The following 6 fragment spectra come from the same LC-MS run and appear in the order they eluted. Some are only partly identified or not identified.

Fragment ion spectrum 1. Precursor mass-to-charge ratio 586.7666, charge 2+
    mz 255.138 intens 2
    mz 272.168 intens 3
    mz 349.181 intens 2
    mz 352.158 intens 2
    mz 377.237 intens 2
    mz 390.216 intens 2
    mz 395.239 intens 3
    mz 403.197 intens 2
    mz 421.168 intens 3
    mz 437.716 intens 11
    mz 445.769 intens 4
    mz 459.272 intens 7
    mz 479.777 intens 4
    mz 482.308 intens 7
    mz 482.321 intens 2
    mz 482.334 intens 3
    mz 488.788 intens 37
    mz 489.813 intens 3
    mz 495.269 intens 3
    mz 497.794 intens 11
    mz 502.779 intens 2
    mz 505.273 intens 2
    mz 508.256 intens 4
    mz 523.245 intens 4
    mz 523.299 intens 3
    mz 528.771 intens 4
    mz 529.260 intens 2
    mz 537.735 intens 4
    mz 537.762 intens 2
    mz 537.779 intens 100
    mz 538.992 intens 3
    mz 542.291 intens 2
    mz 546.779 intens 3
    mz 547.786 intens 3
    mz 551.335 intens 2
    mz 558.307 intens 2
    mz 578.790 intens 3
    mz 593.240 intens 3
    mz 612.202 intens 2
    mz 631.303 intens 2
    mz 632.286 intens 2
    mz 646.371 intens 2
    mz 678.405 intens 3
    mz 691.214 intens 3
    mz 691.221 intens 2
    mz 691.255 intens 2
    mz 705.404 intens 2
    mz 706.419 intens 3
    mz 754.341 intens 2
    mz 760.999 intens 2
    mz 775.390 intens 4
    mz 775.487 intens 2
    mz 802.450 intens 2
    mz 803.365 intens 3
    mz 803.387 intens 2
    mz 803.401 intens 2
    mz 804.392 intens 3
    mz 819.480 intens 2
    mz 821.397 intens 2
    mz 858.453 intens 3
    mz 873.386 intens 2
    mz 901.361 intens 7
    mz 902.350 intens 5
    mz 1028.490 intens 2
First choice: SLS(ph)RS(ph)PLPR
P(correct): 90%
Not ruled out: S(ph)LSRS(ph)PLPR (prob. 10%)
Peak annotations under the best match:
    mz 255.138 intens 2 ?
    mz 272.168 intens 3 y2
    mz 349.181 intens 2 ?
    mz 352.158 intens 2 ?
    mz 377.237 intens 2 ?
    mz 390.216 intens 2 ?
    mz 395.239 intens 3 ?
    mz 403.197 intens 2 ?
    mz 421.168 intens 3 ?
    mz 437.716 intens 11 y7-H3PO4++
    mz 445.769 intens 4 ?
    mz 459.272 intens 7 ?
    mz 479.777 intens 4 ?
    mz 482.308 intens 7 y4
    mz 482.321 intens 2 ?
    mz 482.334 intens 3 ?
    mz 488.788 intens 37 ?
    mz 489.813 intens 3 ?
    mz 495.269 intens 3 ?
    mz 497.794 intens 11 ?
    mz 502.779 intens 2 ?
    mz 505.273 intens 2 ?
    mz 508.256 intens 4 ?
    mz 523.245 intens 4 ?
    mz 523.299 intens 3 ?
    mz 528.771 intens 4 ?
    mz 529.260 intens 2 ?
    mz 537.735 intens 4 ?
    mz 537.762 intens 2 ?
    mz 537.779 intens 100 prec-H3PO4++
    mz 538.992 intens 3 ?
    mz 542.291 intens 2 ?
    mz 546.779 intens 3 ?
    mz 547.786 intens 3 ?
    mz 551.335 intens 2 y5-H3PO4
    mz 558.307 intens 2 ?
    mz 578.790 intens 3 ?
    mz 593.240 intens 3 b5-H3PO4
    mz 612.202 intens 2 ?
    mz 631.303 intens 2 y5-H2O
    mz 632.286 intens 2 y5-NH3
    mz 646.371 intens 2 ?
    mz 678.405 intens 3 ?
    mz 691.214 intens 3 ?
    mz 691.221 intens 2 b5
    mz 691.255 intens 2 ?
    mz 705.404 intens 2 ?
    mz 706.419 intens 3 ?
    mz 754.341 intens 2 ?
    mz 760.999 intens 2 ?
    mz 775.390 intens 4 ?
    mz 775.487 intens 2 ?
    mz 802.450 intens 2 ?
    mz 803.365 intens 3 ?
    mz 803.387 intens 2 b7-H3PO4
    mz 803.401 intens 2 ?
    mz 804.392 intens 3 ?
    mz 819.480 intens 2 ?
    mz 821.397 intens 2 ?
    mz 858.453 intens 3 ?
    mz 873.386 intens 2 ?
    mz 901.361 intens 7 b7
    mz 902.350 intens 5 ?
    mz 1028.490 intens 2 ?

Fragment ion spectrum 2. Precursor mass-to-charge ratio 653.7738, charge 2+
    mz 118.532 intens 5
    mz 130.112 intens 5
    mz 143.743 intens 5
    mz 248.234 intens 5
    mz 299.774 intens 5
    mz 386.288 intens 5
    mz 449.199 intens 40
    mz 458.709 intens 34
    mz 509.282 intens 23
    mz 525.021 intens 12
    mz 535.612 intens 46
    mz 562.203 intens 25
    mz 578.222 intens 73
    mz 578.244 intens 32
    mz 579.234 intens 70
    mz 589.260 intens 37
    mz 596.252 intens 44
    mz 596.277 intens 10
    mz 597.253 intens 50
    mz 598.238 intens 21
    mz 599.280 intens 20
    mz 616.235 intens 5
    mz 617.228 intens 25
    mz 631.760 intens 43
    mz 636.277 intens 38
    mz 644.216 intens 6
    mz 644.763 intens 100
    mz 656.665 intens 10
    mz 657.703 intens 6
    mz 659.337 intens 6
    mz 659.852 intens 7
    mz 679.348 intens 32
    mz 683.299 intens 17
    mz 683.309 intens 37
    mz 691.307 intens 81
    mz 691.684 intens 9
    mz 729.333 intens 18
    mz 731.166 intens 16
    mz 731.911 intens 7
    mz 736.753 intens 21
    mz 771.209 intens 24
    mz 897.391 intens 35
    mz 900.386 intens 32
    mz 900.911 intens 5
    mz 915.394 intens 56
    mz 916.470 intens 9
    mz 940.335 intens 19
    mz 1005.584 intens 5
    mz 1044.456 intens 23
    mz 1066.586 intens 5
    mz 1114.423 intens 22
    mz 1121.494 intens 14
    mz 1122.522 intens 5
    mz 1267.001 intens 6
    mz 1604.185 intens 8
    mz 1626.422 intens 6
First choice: DFESHITSY(ph)K
P(correct): 98%
Peak annotations:
    mz 118.532 intens 5 ?
    mz 130.112 intens 5 ?
    mz 143.743 intens 5 ?
    mz 248.234 intens 5 ?
    mz 299.774 intens 5 ?
    mz 386.288 intens 5 ?
    mz 449.199 intens 40 y7-H2O++
    mz 458.709 intens 34 ?
    mz 509.282 intens 23 ?
    mz 525.021 intens 12 ?
    mz 535.612 intens 46 ?
    mz 562.203 intens 25 ?
    mz 578.222 intens 73 y4
    mz 578.244 intens 32 ?
    mz 579.234 intens 70 ?
    mz 589.260 intens 37 ?
    mz 596.252 intens 44 y9++
    mz 596.277 intens 10 ?
    mz 597.253 intens 50 ?
    mz 598.238 intens 21 ?
    mz 599.280 intens 20 ?
    mz 616.235 intens 5 b5
    mz 617.228 intens 25 ?
    mz 631.760 intens 43 ?
    mz 636.277 intens 38 ?
    mz 644.216 intens 6 ?
    mz 644.763 intens 100 prec-H2O++
    mz 656.665 intens 10 ?
    mz 657.703 intens 6 ?
    mz 659.337 intens 6 ?
    mz 659.852 intens 7 ?
    mz 679.348 intens 32 ?
    mz 683.299 intens 17 ?
    mz 683.309 intens 37 ?
    mz 691.307 intens 81 y5
    mz 691.684 intens 9 ?
    mz 729.333 intens 18 b6
    mz 731.166 intens 16 ?
    mz 731.911 intens 7 ?
    mz 736.753 intens 21 ?
    mz 771.209 intens 24 ?
    mz 897.391 intens 35 y7-H2O
    mz 900.386 intens 32 ?
    mz 900.911 intens 5 ?
    mz 915.394 intens 56 y7
    mz 916.470 intens 9 ?
    mz 940.335 intens 19 ?
    mz 1005.584 intens 5 ?
    mz 1044.456 intens 23 y8
    mz 1066.586 intens 5 ?
    mz 1114.423 intens 22 ?
    mz 1121.494 intens 14 ?
    mz 1122.522 intens 5 ?
    mz 1267.001 intens 6 ?
    mz 1604.185 intens 8 ?
    mz 1626.422 intens 6 ?

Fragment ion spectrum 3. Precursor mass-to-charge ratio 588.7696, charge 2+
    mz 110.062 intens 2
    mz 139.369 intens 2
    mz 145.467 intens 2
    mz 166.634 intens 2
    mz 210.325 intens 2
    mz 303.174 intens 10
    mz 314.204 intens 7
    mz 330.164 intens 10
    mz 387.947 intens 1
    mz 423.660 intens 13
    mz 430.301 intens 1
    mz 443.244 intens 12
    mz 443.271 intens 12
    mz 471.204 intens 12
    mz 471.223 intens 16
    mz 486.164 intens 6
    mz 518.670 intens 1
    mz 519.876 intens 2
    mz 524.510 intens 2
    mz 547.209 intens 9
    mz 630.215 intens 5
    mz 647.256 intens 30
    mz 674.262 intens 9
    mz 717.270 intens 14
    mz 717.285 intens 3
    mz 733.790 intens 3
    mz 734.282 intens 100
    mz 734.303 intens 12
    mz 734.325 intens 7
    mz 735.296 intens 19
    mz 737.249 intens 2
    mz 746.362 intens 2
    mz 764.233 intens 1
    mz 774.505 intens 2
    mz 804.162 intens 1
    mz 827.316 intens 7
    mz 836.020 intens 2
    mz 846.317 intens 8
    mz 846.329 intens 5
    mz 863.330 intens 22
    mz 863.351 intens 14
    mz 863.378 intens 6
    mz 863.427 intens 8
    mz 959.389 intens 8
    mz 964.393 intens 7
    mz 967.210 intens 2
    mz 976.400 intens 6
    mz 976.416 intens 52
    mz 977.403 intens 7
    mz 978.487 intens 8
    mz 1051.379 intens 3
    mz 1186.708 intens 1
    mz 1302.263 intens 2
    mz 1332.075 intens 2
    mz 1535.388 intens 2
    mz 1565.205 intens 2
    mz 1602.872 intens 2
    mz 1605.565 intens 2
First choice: SLLESTY(ph)QR
P(correct): 98%
Peak annotations:
    mz 110.062 intens 2 ?
    mz 139.369 intens 2 ?
    mz 145.467 intens 2 ?
    mz 166.634 intens 2 ?
    mz 210.325 intens 2 ?
    mz 303.174 intens 10 y2
    mz 314.204 intens 7 b3
    mz 330.164 intens 10 internal LES
    mz 387.947 intens 1 ?
    mz 423.660 intens 13 y6-NH3++
    mz 430.301 intens 1 ?
    mz 443.244 intens 12 b4
    mz 443.271 intens 12 ?
    mz 471.204 intens 12 ?
    mz 471.223 intens 16 ?
    mz 486.164 intens 6 ?
    mz 518.670 intens 1 ?
    mz 519.876 intens 2 ?
    mz 524.510 intens 2 ?
    mz 547.209 intens 9 ?
    mz 630.215 intens 5 y4-NH3
    mz 647.256 intens 30 y4
    mz 674.262 intens 9 ?
    mz 717.270 intens 14 y5-NH3
    mz 717.285 intens 3 ?
    mz 733.790 intens 3 ?
    mz 734.282 intens 100 y5
    mz 734.303 intens 12 ?
    mz 734.325 intens 7 ?
    mz 735.296 intens 19 ?
    mz 737.249 intens 2 ?
    mz 746.362 intens 2 ?
    mz 764.233 intens 1 ?
    mz 774.505 intens 2 ?
    mz 804.162 intens 1 ?
    mz 827.316 intens 7 ?
    mz 836.020 intens 2 ?
    mz 846.317 intens 8 y6-NH3
    mz 846.329 intens 5 ?
    mz 863.330 intens 22 y6
    mz 863.351 intens 14 ?
    mz 863.378 intens 6 ?
    mz 863.427 intens 8 ?
    mz 959.389 intens 8 y7-NH3
    mz 964.393 intens 7 ?
    mz 967.210 intens 2 ?
    mz 976.400 intens 6 ?
    mz 976.416 intens 52 y7
    mz 977.403 intens 7 ?
    mz 978.487 intens 8 ?
    mz 1051.379 intens 3 ?
    mz 1186.708 intens 1 ?
    mz 1302.263 intens 2 ?
    mz 1332.075 intens 2 ?
    mz 1535.388 intens 2 ?
    mz 1565.205 intens 2 ?
    mz 1602.872 intens 2 ?
    mz 1605.565 intens 2 ?

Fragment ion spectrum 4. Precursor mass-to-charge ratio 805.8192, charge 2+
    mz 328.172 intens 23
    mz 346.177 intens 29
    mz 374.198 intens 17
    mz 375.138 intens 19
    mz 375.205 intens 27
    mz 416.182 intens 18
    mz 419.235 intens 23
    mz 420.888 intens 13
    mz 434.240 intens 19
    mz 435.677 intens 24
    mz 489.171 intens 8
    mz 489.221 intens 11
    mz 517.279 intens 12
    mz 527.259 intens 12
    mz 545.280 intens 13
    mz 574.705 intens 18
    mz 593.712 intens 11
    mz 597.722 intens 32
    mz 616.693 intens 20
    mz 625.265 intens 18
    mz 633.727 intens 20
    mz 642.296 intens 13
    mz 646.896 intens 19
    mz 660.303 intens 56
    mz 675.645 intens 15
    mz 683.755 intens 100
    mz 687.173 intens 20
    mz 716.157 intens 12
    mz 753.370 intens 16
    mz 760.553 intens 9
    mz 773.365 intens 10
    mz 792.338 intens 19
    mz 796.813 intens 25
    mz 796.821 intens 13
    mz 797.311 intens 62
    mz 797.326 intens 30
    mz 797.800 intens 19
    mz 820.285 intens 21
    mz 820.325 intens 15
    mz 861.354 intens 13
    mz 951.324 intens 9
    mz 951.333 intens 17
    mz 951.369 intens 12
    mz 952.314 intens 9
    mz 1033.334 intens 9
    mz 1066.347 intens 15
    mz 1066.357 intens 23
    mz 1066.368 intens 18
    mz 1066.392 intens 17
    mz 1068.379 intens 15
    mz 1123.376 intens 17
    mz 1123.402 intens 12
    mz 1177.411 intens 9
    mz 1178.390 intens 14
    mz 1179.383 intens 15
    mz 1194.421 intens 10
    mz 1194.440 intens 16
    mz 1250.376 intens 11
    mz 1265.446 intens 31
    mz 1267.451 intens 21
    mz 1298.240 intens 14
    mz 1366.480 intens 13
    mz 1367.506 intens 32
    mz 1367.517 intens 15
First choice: MLTAQDMSY(ph)DEAR
P(correct): 98%
Peak annotations:
    mz 328.172 intens 23 b3-H2O
    mz 346.177 intens 29 b3
    mz 374.198 intens 17 ?
    mz 375.138 intens 19 ?
    mz 375.205 intens 27 y3
    mz 416.182 intens 18 ?
    mz 419.235 intens 23 ?
    mz 420.888 intens 13 ?
    mz 434.240 intens 19 ?
    mz 435.677 intens 24 ?
    mz 489.171 intens 8 ?
    mz 489.221 intens 11 ?
    mz 517.279 intens 12 a5
    mz 527.259 intens 12 b5-H2O
    mz 545.280 intens 13 b5
    mz 574.705 intens 18 ?
    mz 593.712 intens 11 ?
    mz 597.722 intens 32 y9++
    mz 616.693 intens 20 ?
    mz 625.265 intens 18 ?
    mz 633.727 intens 20 ?
    mz 642.296 intens 13 b6-H2O
    mz 646.896 intens 19 ?
    mz 660.303 intens 56 b6
    mz 675.645 intens 15 ?
    mz 683.755 intens 100 y11++
    mz 687.173 intens 20 ?
    mz 716.157 intens 12 ?
    mz 753.370 intens 16 ?
    mz 760.553 intens 9 ?
    mz 773.365 intens 10 ?
    mz 792.338 intens 19 ?
    mz 796.813 intens 25 prec-H2O++
    mz 796.821 intens 13 ?
    mz 797.311 intens 62 prec-NH3++
    mz 797.326 intens 30 ?
    mz 797.800 intens 19 ?
    mz 820.285 intens 21 y6
    mz 820.325 intens 15 ?
    mz 861.354 intens 13 b8-NH3
    mz 951.324 intens 9 y7
    mz 951.333 intens 17 ?
    mz 951.369 intens 12 ?
    mz 952.314 intens 9 ?
    mz 1033.334 intens 9 ?
    mz 1066.347 intens 15 ?
    mz 1066.357 intens 23 y8
    mz 1066.368 intens 18 ?
    mz 1066.392 intens 17 ?
    mz 1068.379 intens 15 ?
    mz 1123.376 intens 17 ?
    mz 1123.402 intens 12 ?
    mz 1177.411 intens 9 ?
    mz 1178.390 intens 14 ?
    mz 1179.383 intens 15 ?
    mz 1194.421 intens 10 y9
    mz 1194.440 intens 16 ?
    mz 1250.376 intens 11 ?
    mz 1265.446 intens 31 y10
    mz 1267.451 intens 21 ?
    mz 1298.240 intens 14 ?
    mz 1366.480 intens 13 y11
    mz 1367.506 intens 32 ?
    mz 1367.517 intens 15 ?

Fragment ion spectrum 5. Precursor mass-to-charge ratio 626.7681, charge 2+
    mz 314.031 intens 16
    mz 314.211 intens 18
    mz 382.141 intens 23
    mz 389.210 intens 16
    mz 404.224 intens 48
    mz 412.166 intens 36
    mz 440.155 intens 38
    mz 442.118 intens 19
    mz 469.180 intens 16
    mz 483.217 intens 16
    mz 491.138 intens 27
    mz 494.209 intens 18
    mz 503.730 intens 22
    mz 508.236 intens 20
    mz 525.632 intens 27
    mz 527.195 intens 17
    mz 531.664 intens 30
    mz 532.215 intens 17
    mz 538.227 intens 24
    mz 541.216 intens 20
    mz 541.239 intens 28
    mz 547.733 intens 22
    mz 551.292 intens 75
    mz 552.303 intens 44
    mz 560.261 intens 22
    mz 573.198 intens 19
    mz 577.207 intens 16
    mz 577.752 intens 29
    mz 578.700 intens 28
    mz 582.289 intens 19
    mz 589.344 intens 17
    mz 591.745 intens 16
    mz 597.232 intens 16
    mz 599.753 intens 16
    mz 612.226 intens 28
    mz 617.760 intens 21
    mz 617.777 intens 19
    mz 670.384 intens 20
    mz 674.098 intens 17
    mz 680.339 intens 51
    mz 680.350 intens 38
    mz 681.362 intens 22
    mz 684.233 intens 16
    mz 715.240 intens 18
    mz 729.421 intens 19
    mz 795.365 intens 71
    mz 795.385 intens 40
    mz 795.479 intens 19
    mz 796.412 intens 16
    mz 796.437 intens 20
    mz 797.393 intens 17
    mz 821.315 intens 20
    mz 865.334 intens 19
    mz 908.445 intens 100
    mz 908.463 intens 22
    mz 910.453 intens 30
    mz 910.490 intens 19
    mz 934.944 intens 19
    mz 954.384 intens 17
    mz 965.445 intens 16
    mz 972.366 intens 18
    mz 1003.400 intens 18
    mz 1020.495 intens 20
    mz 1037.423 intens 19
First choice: Y(ph)TLDEFGTAR
P(correct): 85%
Not ruled out: YT(ph)LDEFGTAR (prob. 15%)
Peak annotations under the best match:
    mz 314.031 intens 16 ?
    mz 314.211 intens 18 ?
    mz 382.141 intens 23 ?
    mz 389.210 intens 16 ?
    mz 404.224 intens 48 y4
    mz 412.166 intens 36 ?
    mz 440.155 intens 38 b3-H2O
    mz 442.118 intens 19 ?
    mz 469.180 intens 16 ?
    mz 483.217 intens 16 ?
    mz 491.138 intens 27 ?
    mz 494.209 intens 18 ?
    mz 503.730 intens 22 ?
    mz 508.236 intens 20 ?
    mz 525.632 intens 27 ?
    mz 527.195 intens 17 ?
    mz 531.664 intens 30 ?
    mz 532.215 intens 17 ?
    mz 538.227 intens 24 ?
    mz 541.216 intens 20 ?
    mz 541.239 intens 28 ?
    mz 547.733 intens 22 ?
    mz 551.292 intens 75 y5
    mz 552.303 intens 44 ?
    mz 560.261 intens 22 ?
    mz 573.198 intens 19 b4
    mz 577.207 intens 16 ?
    mz 577.752 intens 29 ?
    mz 578.700 intens 28 ?
    mz 582.289 intens 19 ?
    mz 589.344 intens 17 ?
    mz 591.745 intens 16 ?
    mz 597.232 intens 16 ?
    mz 599.753 intens 16 ?
    mz 612.226 intens 28 ?
    mz 617.760 intens 21 prec-H2O++
    mz 617.777 intens 19 ?
    mz 670.384 intens 20 ?
    mz 674.098 intens 17 ?
    mz 680.339 intens 51 y6
    mz 680.350 intens 38 ?
    mz 681.362 intens 22 ?
    mz 684.233 intens 16 b5-H2O
    mz 715.240 intens 18 ?
    mz 729.421 intens 19 ?
    mz 795.365 intens 71 y7
    mz 795.385 intens 40 ?
    mz 795.479 intens 19 ?
    mz 796.412 intens 16 ?
    mz 796.437 intens 20 ?
    mz 797.393 intens 17 ?
    mz 821.315 intens 20 ?
    mz 865.334 intens 19 ?
    mz 908.445 intens 100 y8
    mz 908.463 intens 22 ?
    mz 910.453 intens 30 ?
    mz 910.490 intens 19 ?
    mz 934.944 intens 19 ?
    mz 954.384 intens 17 ?
    mz 965.445 intens 16 ?
    mz 972.366 intens 18 ?
    mz 1003.400 intens 18 ?
    mz 1020.495 intens 20 ?
    mz 1037.423 intens 19 ?

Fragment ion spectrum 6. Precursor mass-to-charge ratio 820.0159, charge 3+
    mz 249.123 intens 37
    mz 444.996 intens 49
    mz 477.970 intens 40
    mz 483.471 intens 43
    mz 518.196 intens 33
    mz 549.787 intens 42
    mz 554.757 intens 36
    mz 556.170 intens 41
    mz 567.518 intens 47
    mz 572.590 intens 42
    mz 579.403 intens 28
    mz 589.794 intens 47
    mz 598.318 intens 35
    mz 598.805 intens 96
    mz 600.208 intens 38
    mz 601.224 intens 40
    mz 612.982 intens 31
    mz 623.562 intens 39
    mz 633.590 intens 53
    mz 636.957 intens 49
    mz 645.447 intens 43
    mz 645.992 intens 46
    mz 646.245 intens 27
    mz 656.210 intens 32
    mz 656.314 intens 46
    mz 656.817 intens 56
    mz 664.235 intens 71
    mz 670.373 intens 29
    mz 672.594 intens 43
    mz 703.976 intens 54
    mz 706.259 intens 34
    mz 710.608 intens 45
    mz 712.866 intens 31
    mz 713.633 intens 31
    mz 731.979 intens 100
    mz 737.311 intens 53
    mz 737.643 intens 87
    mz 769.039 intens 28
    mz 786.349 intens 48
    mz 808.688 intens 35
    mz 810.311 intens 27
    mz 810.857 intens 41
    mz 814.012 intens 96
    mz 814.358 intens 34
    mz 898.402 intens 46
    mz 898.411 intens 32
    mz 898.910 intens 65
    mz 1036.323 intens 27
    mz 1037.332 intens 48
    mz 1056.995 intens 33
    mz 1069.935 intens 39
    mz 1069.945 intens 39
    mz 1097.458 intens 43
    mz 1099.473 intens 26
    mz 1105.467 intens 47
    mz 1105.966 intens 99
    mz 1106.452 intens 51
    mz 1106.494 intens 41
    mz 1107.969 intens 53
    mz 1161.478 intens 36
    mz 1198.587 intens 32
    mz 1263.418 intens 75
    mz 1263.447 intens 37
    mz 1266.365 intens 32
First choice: TFATY(ph)GY(ph)ALDPSLDNHQVSAK
P(correct): 75%
Not ruled out: something else (prob. 25%)
Peak annotations:
    mz 249.123 intens 37 b2
    mz 444.996 intens 49 ?
    mz 477.970 intens 40 ?
    mz 483.471 intens 43 ?
    mz 518.196 intens 33 ?
    mz 549.787 intens 42 y10++
    mz 554.757 intens 36 ?
    mz 556.170 intens 41 ?
    mz 567.518 intens 47 ?
    mz 572.590 intens 42 ?
    mz 579.403 intens 28 ?
    mz 589.794 intens 47 y11-NH3++
    mz 598.318 intens 35 y11++
    mz 598.805 intens 96 ?
    mz 600.208 intens 38 ?
    mz 601.224 intens 40 ?
    mz 612.982 intens 31 ?
    mz 623.562 intens 39 ?
    mz 633.590 intens 53 ?
    mz 636.957 intens 49 ?
    mz 645.447 intens 43 ?
    mz 645.992 intens 46 ?
    mz 646.245 intens 27 ?
    mz 656.210 intens 32 ?
    mz 656.314 intens 46 ?
    mz 656.817 intens 56 ?
    mz 664.235 intens 71 b5
    mz 670.373 intens 29 ?
    mz 672.594 intens 43 ?
    mz 703.976 intens 54 ?
    mz 706.259 intens 34 ?
    mz 710.608 intens 45 ?
    mz 712.866 intens 31 ?
    mz 713.633 intens 31 y18+++
    mz 731.979 intens 100 ?
    mz 737.311 intens 53 y19+++
    mz 737.643 intens 87 y19+++ 13C
    mz 769.039 intens 28 ?
    mz 786.349 intens 48 ?
    mz 808.688 intens 35 ?
    mz 810.311 intens 27 ?
    mz 810.857 intens 41 ?
    mz 814.012 intens 96 prec-H2O+++
    mz 814.358 intens 34 ?
    mz 898.402 intens 46 ?
    mz 898.411 intens 32 ?
    mz 898.910 intens 65 ?
    mz 1036.323 intens 27 ?
    mz 1037.332 intens 48 ?
    mz 1056.995 intens 33 ?
    mz 1069.935 intens 39 ?
    mz 1069.945 intens 39 y18++
    mz 1097.458 intens 43 ?
    mz 1099.473 intens 26 ?
    mz 1105.467 intens 47 y19++
    mz 1105.966 intens 99 y19++ 13C
    mz 1106.452 intens 51 ?
    mz 1106.494 intens 41 ?
    mz 1107.969 intens 53 ?
    mz 1161.478 intens 36 ?
    mz 1198.587 intens 32 ?
    mz 1263.418 intens 75 ?
    mz 1263.447 intens 37 b10
    mz 1266.365 intens 32 ?

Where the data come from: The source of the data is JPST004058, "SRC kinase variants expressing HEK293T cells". Species of origin: Homo sapiens. Recorded for this sample: strain: HEK293T; material: cell lysate; extract: TiO2 phosphopeptide enrichment. Proteins were cut into peptides with trypsin.